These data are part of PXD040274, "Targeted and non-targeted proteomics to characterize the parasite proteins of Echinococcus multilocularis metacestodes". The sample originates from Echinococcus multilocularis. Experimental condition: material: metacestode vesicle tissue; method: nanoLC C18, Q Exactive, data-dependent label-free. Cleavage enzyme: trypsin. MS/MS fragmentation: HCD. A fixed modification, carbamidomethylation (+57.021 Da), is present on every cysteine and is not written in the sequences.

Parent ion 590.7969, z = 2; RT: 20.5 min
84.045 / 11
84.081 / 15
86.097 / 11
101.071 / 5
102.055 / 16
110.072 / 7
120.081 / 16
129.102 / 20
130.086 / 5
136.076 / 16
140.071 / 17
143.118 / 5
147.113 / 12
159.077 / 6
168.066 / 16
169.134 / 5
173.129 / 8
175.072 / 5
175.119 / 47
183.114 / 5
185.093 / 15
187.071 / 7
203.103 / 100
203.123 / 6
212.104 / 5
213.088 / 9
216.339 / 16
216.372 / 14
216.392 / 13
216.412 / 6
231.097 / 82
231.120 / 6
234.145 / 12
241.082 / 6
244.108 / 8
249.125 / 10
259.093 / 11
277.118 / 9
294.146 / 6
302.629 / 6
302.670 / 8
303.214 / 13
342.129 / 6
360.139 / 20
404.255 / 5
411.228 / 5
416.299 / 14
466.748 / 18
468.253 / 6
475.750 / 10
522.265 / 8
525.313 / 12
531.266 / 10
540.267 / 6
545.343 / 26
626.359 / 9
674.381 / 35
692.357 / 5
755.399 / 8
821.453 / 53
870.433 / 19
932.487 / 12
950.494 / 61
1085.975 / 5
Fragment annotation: 175.119 is y1; 303.214 is y2; 416.299 is y3; 545.343 is y4; 674.381 is y5; 821.453 is y6; 411.228 is y6++; 950.494 is y7; 475.750 is y7++; 540.267 is y8++; 231.097 is b2; 360.139 is b3; 932.487 is y7-H2O; 466.748 is y7-H2O++; 531.266 is y8-H2O++; 213.088 is b2-H2O; 342.129 is b3-H2O; 203.103 is a2; 241.082 is int(EE-H2O); 249.125 is int(EF-CO); 259.093 is int(EE); 277.118 is int(EF); 84.045 is E-H2O immonium; 84.081 is K-NH3 immonium; 86.097 is L/I immonium; 102.055 is E immonium; 120.081 is F immonium
Proposed peptide: TEEFEELKR
Confidence: 99%
PTMs: none | Elemental formula: C51H81N13O19 | Calculated mass: 1179.5772 Da | Bond coverage: 8 of 8 | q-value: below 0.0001 | Protein match: Paramyosin (EmuJ_000763300, A0A068YCY6) | Position in protein: 295-303 | Taxon: Echinococcus multilocularis | Residues whose order the peaks leave open: none